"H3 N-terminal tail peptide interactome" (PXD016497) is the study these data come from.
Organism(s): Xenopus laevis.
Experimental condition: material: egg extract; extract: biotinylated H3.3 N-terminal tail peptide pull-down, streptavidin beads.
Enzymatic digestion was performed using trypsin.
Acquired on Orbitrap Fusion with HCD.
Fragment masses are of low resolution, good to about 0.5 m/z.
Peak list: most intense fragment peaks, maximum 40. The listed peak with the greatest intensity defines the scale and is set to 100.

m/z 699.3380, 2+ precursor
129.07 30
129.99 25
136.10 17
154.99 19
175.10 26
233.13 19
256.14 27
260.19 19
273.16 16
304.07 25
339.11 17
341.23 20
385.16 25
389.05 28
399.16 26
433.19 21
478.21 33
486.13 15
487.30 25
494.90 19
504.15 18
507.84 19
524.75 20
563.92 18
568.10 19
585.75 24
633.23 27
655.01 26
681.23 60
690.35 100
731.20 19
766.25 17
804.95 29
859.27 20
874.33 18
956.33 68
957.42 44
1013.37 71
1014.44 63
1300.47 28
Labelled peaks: {"b(2)": 154.99, "y(1)": 175.10, "b(3)": 256.14, "y(2)": 304.07, "b(4)": 385.16, "y(3)": 433.19, "y(4)-H2O": 486.13, "y(4)": 504.15, "precursor-H2O++": 690.35, "y(6)": 731.20, "y(8)": 859.27, "y(9)": 956.33, "y(9) iso1": 957.42, "y(10)": 1013.37, "y(13)": 1300.47}
Likeliest peptide: PGTEGPGANIAEER, firm, 99%
Mods: none
Precursor mass error: +2.3 ppm
Share of listed intensity explained: 45%
Protein match: Probable ATP-dependent RNA helicase DHX35 (dhx35.S, A0A974BTL4)
Protein positions: 10-23
Neutral mass: 1396.661 Da
Residues whose order the peaks leave open: G7-A8, N9-I10